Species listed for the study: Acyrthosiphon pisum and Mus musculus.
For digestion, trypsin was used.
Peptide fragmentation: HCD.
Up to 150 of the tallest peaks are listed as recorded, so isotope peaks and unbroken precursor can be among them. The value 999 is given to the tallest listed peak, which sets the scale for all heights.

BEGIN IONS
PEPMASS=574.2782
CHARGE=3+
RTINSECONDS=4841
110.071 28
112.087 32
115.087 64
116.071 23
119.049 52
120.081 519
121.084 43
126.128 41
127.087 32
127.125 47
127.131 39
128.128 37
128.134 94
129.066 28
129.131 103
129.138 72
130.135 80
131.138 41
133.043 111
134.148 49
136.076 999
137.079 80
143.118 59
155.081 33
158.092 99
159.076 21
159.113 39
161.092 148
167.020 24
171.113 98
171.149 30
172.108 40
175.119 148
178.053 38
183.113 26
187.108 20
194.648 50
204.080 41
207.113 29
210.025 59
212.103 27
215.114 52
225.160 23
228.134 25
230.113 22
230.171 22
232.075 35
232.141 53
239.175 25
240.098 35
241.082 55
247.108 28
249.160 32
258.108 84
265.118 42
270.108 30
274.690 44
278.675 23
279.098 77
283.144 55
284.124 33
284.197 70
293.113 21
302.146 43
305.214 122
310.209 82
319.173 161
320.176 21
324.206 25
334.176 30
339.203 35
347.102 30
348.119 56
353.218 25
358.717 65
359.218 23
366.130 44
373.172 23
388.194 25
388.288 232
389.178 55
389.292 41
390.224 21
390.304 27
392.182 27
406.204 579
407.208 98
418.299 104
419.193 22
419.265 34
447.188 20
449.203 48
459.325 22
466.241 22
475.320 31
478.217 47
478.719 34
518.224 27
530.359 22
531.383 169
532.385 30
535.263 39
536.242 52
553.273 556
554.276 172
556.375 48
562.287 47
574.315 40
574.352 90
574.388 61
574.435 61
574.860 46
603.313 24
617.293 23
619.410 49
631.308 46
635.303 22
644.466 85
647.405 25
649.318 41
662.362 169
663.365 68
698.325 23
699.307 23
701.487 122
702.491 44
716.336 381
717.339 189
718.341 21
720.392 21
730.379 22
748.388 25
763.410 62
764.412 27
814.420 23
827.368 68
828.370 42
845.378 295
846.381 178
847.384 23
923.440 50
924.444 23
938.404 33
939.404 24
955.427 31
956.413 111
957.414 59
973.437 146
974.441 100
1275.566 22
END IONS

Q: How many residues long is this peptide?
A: It contains 15 residues.

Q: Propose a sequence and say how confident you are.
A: IGLYDSVQEYFSSGR
P(correct): 99%

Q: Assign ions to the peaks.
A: y(1)+ +R 175.119, y(2)+ +G 232.141, y(3)+ +S 319.173, y(4)+ +S 406.204, y(5)+ +F 553.273, y(6)+ +Y 716.336, y(7)+ +E 845.378, y(8)+ +Q 973.437, b(2)+ +IG 171.113, b(3)+ +L 284.197, b(5)+ +YD 562.287, b(6)+ +S 649.318, b(7)+ +V 748.388, y(1)-NH3+ 158.092, y(2)-NH3+ 215.114, y(3)-NH3+ 302.146, y(4)-H2O+ 388.194, y(4)-NH3+ 389.178, y(5)-H2O+ 535.263, y(5)-NH3+ 536.242, y(6)-H2O+ 698.325, y(6)-NH3+ 699.307, y(7)-H2O+ 827.368, y(8)-H2O+ 955.427, y(8)-NH3+ 956.413, y(8)-H2O++ 478.217, b(6)-H2O+ 631.308, b(7)-H2O+ 730.379, a(2)+ 143.118, a(7)+ 720.392, int. SV-CO 159.113, int. SV 187.108, int. VQ 228.134, int. QE-CO 230.113, int. QE-H2O 240.098, int. QE 258.108, int. EY-CO 265.118, int. YD 279.098, int. EY 293.113, int. GLY 334.176, int. YDS-H2O 348.119, int. YDS 366.130, int. LYD 392.182, int. GLYD 449.203, imm. R-NH3 112.087, imm. F 120.081, imm. Y 136.076, imm. F iso1 121.084, imm. Y iso1 137.079, y(3)+ iso1 320.176, y(4)+ iso1 407.208, y(8)-H2O++ iso1 478.719, y(5)+ iso1 554.276, y(6)+ iso1 717.339, y(6)+ iso2 718.341, y(7)-H2O+ iso1 828.370, y(7)+ iso1 846.381, y(7)+ iso2 847.384, y(8)-NH3+ iso1 957.414, y(8)+ iso1 974.441

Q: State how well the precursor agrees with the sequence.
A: Error +1.4 ppm vs. calculated m/z 574.2774.

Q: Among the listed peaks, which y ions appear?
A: y1, y2, y3, y4, y5, y6, y7 and y8.

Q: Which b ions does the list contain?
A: b2, b3, b5, b6 and b7.